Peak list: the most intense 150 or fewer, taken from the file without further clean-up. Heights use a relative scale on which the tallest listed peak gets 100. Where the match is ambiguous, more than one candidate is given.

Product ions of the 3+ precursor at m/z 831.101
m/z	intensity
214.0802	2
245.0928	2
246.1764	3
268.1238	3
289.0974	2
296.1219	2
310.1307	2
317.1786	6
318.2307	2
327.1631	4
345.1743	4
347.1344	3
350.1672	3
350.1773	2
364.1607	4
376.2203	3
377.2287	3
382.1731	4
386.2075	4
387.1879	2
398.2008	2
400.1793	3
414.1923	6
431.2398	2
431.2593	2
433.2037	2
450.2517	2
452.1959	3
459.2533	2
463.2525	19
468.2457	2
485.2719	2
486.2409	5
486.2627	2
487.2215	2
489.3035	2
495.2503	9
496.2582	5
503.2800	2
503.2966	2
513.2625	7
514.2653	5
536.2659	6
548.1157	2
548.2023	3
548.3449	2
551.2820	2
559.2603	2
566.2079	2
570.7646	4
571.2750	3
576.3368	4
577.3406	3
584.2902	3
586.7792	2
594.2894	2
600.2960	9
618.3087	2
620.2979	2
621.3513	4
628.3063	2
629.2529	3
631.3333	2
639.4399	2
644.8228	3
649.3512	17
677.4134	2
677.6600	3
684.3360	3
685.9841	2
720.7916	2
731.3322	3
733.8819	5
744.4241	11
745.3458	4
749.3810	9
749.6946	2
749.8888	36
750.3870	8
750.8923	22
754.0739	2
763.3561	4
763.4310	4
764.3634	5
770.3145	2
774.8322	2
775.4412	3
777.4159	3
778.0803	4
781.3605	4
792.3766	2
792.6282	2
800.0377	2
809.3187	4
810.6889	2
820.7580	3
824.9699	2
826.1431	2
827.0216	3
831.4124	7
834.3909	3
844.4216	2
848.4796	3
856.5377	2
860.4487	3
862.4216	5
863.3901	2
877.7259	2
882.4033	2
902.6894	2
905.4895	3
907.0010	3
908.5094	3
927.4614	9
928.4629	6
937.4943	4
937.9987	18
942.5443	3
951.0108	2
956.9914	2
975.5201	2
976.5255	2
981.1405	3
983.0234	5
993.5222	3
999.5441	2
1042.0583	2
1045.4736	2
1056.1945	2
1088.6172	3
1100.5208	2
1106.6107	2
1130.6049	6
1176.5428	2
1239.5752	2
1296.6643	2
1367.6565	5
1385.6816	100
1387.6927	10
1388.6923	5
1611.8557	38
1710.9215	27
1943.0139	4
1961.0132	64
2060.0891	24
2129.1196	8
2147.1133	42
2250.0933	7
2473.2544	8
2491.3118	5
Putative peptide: GSSISVSYVIIPM[Oxidation]TLGNHMIEVK
ID confidence: 0.90
Alternatives: GSSISVSYVIIPMTLGNHM[Oxidation]IEVK (confidence 0.05)
Mods: oxidation on M13 | Theoretical neutral mass: 2490.2862 Da | Order taken from the database: G1-S3, M13-L15, G16-E21, V22-K23
Peak labels, assuming the first: y2 246.1764, y8 927.4614, y11^2 644.8228, y12 1385.6816, y13^2 749.8888, y14 1611.8557, y15 1710.9215, y16^2 937.4943, y17 1961.0132, y18 2060.0891, y19 2147.1133, y20^2 1130.6049, y20^3 754.0739, b4 345.1743, b7 618.3087, b8 781.3605, b10 993.5222, b11 1106.6107, y12-18 1367.6565, y12-18^2 684.3360, y16-64^2 905.4895, y17-18 1943.0139, y19-18 2129.1196, b3-18 214.0802, b4-18 327.1631, b5-18 414.1923, b6-18 513.2625, b7-18 600.2960, b8-18 763.3561, b9-18 862.4216, b10-18 975.5201, a4 317.1786, internal PM[Oxidation] 245.0928, internal VSY 350.1672, internal YVI 376.2203, internal SYVI 463.2525, internal YVII 489.3035, y13^2+i 750.3870, y8+i 928.4629, b10-18+i 976.5255

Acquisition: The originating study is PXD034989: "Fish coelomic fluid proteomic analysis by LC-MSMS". Proteins were digested with trypsin. The mass spectrometer was timsTOF Pro.